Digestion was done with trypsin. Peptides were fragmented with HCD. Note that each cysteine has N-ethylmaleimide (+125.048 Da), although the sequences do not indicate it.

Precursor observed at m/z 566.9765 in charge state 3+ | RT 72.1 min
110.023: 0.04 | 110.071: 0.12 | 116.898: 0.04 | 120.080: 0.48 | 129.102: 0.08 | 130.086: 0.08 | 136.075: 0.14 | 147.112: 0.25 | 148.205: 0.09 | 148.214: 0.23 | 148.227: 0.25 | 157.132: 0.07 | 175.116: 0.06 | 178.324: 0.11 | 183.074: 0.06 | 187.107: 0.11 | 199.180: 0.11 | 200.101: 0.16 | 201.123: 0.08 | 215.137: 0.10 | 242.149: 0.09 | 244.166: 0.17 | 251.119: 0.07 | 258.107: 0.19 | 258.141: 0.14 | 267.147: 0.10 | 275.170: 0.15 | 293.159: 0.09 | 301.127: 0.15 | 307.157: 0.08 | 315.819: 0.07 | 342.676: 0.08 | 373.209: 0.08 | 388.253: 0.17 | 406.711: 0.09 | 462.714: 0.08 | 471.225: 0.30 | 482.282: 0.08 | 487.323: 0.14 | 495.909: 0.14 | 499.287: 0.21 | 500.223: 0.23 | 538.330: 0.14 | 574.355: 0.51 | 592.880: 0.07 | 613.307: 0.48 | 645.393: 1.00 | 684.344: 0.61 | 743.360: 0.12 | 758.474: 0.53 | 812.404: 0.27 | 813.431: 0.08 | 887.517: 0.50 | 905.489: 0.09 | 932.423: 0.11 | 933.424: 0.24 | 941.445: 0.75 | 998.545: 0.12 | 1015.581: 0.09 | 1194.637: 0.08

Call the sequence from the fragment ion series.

A neutral mass of 1697.908 Da follows from the precursor at m/z 566.9765 with charge 3+.

y ions, from the C-terminus, starting at water plus a proton (19.018):
y1 147.112: +128.094 = K
y2 275.170: +128.058 = Q
y3 388.253: +113.083 = L/I
y4 487.323: +99.070 = V
y5 574.355: +87.032 = S
y6 645.393: +71.038 = A
y7 758.474: +113.081 = L/I
y8 887.517: +129.043 = E
y9 1015.581: +128.064 = Q
Final y -> MH+: 683.33 = residues left unassigned

The b ladder begins at 1.007 (a proton) and is read from the N-terminus:
b2 301.127: +300.120 = tentatively H + Y, or N + W, order unknown
b4 500.223: +199.096 = tentatively A + Q, order unknown
b5 613.307: +113.084 = L/I
b6 684.344: +71.037 = A
b7 812.404: +128.060 = Q
b8 941.445: +129.041 = E

That gives [300.120][199.096]LAQELASVLQK; these steps do not settle the rest. L = Leu or Ile.

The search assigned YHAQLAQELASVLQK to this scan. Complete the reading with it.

300.120: YH, 300.122 by calculation
199.096: AQ, 199.096 by calculation
Its calculated mass is 1697.910 Da, and the precursor gives 1697.908.

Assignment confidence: very strong
Ions assigned: 645.39 = y6, 941.45 = b8, 684.34 = b6, 758.47 = y7, 574.36 = y5, 887.52 = y8, 613.31 = b5, 471.23 = b8^2+, 812.40 = b7, 147.11 = y1, 500.22 = b4, 499.29 = y9-H2O^2+, 258.11 = QE internal, 388.25 = y3, 244.17 = y4^2+, 200.10 = AQ internal, 275.17 = y2, 301.13 = b2, 487.32 = y4, 258.14 = y2-NH3, 136.08 = immonium Y, 110.07 = immonium H, 998.55 = y9-NH3, 187.11 = SV internal, 242.15 = QL internal, 1015.58 = y9, 129.10 = y1-H2O, 462.71 = b8-NH3^2+, 342.68 = b6^2+, 307.16 = b5^2+, 130.09 = y1-NH3